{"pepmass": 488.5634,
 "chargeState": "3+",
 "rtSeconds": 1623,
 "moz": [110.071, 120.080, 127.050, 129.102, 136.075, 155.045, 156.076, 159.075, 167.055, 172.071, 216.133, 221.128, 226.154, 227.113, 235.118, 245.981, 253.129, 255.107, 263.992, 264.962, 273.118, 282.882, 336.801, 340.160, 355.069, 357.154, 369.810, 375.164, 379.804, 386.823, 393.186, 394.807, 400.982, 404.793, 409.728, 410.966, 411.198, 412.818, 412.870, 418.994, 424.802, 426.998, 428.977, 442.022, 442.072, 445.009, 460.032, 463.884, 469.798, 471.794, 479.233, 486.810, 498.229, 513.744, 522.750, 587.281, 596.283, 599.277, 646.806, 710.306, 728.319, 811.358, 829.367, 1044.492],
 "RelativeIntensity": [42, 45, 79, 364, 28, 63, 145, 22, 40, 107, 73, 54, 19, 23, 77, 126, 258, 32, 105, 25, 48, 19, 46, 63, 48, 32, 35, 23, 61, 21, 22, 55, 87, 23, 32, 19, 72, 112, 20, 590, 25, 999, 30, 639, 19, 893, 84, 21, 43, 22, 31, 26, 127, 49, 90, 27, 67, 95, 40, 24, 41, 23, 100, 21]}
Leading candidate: GNTFSKTETSASPH - 0.99
Modified residues: none; Calculated mass: 1462.6688 Da; From protein: Tyrosine-protein kinase HCK (HCK, P08631); Protein positions: 34-47; Species: Homo sapiens; Observed mass: 1462.668 Da; Stretches of unproven order: G1-N2
Assignments:
- imm H, 110.07
- imm F, 120.08
- b2-NH3, 155.05
- y1, 156.08
- b2, 172.07
- y2-H2O, 235.12
- y2, 253.13
- b3-H2O, 255.11
- b3, 273.12
- y3, 340.16
- y4-H2O, 393.19
- y4, 411.20
- y9 2+, 479.23
- y5, 498.23
- y10-H2O 2+, 513.74
- y10 2+, 522.75
- y11-H2O 2+, 587.28
- y11 2+, 596.28
- y6, 599.28
- y12 2+, 646.81
- y7-H2O, 710.31
- y7, 728.32
- y8-H2O, 811.36
- y8, 829.37
- y10, 1044.49

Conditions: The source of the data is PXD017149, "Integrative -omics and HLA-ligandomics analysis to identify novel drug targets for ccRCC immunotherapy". Sample from Homo sapiens. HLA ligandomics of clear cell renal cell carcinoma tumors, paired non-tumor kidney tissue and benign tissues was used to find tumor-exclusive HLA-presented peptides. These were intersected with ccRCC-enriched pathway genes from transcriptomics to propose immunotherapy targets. Conditions of this sample: material: tumor tissue; clinical group: clear cell renal cell carcinoma; extract: HLA class II peptides (Tü39 and L243 immunoprecipitation). There was no protease digestion in this experiment. MS/MS on LTQ Orbitrap, fragmentation by HCD.